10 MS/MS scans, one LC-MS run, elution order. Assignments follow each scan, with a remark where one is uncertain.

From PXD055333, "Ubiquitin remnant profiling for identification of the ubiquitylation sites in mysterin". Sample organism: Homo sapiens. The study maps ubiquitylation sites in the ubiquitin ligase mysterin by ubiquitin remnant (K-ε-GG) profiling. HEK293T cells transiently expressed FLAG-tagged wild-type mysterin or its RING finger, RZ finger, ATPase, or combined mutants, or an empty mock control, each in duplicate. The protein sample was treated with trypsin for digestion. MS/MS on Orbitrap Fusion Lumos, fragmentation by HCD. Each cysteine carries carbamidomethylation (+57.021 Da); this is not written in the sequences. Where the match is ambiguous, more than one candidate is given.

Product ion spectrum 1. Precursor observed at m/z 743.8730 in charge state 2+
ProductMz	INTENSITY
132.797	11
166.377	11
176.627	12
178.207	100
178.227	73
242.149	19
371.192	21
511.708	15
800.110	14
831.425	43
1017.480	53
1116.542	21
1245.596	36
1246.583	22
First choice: IQEVGEPSK[GG]EEK
Conf.: 85%
Competing matches: IQEVGEPSKEEK[GG], 5%
Error: +0.2 ppm
Explained intensity: 43%
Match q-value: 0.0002
Fragment assignments for the leading candidate:
1017.48  y8
831.43  y6
1245.60  y10
371.19  b3
1116.54  y9
242.15  b2

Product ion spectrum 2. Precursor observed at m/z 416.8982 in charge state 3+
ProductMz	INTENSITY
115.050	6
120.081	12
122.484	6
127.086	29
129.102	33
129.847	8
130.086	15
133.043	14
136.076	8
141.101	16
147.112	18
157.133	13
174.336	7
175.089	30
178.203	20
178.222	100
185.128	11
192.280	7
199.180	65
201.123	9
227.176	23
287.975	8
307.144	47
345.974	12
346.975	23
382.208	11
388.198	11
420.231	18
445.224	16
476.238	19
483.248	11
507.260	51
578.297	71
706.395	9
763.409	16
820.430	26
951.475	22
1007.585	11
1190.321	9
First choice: ILAMK[GG]ASLCK
Conf.: 99%
Error: -0.2 ppm
Explained intensity: 56%
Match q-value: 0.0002
Fragment assignments:
578.30  y5
199.18  a2
507.26  y4
307.14  y2
129.10  y1-H2O
820.43  y6
227.18  b2
951.48  y7
476.24  y7 2+
147.11  y1
420.23  y3
445.22  int. AMK[GG]
130.09  y1-NH3
133.04  imm. C(cam)
157.13  int. LA-CO
185.13  int. LA
201.12  int. SL

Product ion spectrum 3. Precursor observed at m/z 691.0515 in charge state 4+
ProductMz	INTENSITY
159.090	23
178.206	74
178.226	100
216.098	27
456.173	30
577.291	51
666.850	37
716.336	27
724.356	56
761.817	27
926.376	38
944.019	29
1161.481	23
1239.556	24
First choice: SQLESHSDQNMHQAEEWFK[GG]CR
Conf.: 90%
Error: -0.0 ppm
Explained intensity: 44%
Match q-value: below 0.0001
Fragment assignments:
724.36  y4
577.29  y3
926.38  b16 2+
216.10  b2
761.82  b13 2+
1239.56  y8
159.09  imm. W

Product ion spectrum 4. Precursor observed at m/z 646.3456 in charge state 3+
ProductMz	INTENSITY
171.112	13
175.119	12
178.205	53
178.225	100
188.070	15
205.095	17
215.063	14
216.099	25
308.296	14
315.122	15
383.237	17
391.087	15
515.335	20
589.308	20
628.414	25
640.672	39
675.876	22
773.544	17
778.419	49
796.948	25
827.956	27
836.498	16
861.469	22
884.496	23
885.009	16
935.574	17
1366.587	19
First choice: NTEK[GG]ENATVAHLVGALR
Conf.: 99%
Error: +1.2 ppm
Explained intensity: 36%
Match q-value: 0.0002
Fragment assignments:
640.67  precursor-NH3 3+
628.41  y6
216.10  b2
796.95  y14 2+
675.88  y13 2+
861.47  y15 2+
515.34  y5
383.24  y7 2+
935.57  y9
836.50  y8
175.12  y1

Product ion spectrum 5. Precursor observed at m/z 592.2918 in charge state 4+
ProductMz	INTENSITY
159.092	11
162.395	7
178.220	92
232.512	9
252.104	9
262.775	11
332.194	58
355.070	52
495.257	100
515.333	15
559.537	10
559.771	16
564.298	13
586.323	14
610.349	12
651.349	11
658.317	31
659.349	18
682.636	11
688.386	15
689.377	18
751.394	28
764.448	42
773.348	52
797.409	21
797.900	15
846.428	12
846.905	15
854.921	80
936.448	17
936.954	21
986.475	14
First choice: K[GG]VEQWKEKFFEDYYGQK
Conf.: 40%
Competing matches: KVEQWKEK[GG]FFEDYYGQK, 30%; KVEQWK[GG]EKFFEDYYGQK, 15%
Fragment assignments for the leading candidate:
495.26  y4
854.92  b12 2+
332.19  y3
773.35  y6
658.32  y5
936.95  b13 2+ isotope
797.41  b11 2+
659.35  b9 2+
936.45  b13 2+
159.09  imm. W

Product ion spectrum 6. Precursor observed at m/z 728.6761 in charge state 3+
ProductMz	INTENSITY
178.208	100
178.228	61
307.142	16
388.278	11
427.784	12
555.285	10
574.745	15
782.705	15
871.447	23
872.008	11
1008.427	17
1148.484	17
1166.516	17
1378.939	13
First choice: K[GG]EDLISAFGTDDQTEICK
Conf.: 60%
Fragment assignments:
871.45  b7
1008.43  y8
1166.52  y10
1148.48  y10-H2O
307.14  y2
574.75  y10-H2O 2+

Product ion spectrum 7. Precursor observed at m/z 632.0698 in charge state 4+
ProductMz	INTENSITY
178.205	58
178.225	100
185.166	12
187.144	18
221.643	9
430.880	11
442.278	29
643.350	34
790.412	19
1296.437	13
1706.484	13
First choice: TGASFQK[GG]AQQEFAAGVFSNPAVR
Conf.: 60%
Fragment assignments:
643.35  y6
442.28  y4
790.41  y7
221.64  y4 2+

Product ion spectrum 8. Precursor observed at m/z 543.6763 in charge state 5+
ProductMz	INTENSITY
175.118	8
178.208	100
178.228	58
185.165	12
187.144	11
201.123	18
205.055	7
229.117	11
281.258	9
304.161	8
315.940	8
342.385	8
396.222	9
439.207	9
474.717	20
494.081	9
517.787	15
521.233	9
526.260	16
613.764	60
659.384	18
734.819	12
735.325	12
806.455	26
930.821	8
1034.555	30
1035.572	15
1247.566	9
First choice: NTHATTHNAYDLEVIDIFK[GG]IER
Conf.: 90%
Error: -0.3 ppm
Explained intensity: 41%
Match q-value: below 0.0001
Fragment assignments:
613.76  b11 2+
1034.56  y7
806.46  y5
474.72  b9 2+
659.38  y4
517.79  y7 2+
735.33  b13 2+ isotope
734.82  b13 2+
439.21  b8 2+
304.16  y2
175.12  y1

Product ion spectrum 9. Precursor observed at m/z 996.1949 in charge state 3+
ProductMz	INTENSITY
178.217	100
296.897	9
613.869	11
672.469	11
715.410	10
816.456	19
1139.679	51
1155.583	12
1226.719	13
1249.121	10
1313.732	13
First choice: ILNSQSSK[GG]ETSALEASSPLLTGQILER
Conf.: 60%
Fragment assignments:
1139.68  y10
816.46  y7
1226.72  y11
1313.73  y12
613.87  y11 2+
715.41  y6

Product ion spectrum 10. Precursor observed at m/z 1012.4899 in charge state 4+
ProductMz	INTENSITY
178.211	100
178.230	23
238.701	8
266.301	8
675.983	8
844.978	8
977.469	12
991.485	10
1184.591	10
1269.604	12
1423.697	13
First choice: LQQQLEEAEGRDPQGAMVICEQLGDLFSK[GG]AGDFPR
Conf.: 60%
Fragment assignments:
1423.70  y12
977.47  y16 2+
1184.59  y20 2+
991.49  y8